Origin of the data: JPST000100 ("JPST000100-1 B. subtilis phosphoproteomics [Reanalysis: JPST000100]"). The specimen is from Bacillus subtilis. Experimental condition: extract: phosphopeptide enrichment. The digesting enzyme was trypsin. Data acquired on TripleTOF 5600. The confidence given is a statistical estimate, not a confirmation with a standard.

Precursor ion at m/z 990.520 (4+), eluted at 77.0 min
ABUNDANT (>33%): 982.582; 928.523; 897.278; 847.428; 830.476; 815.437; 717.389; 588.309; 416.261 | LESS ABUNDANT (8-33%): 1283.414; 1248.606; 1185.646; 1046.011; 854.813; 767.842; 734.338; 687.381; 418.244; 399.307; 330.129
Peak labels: 416.261: y4, 588.309: y6 +GD, 687.381: y7 +V, 815.437: y8 +Q, 928.523: y9 +I, 1185.646: y12 +GTV, 330.129: b3 +AEE
Interpretation: AEEISTLIKQQIQNYQSDIEVQDVGTVIQVGDGIAR with an M+1 precursor
Match probability: 0.45
Alternatives: AEEISTLIKQQIQN[+0.9840]YQSDIEVQDVGTVIQVGDGIAR (0.05); none of these (0.50)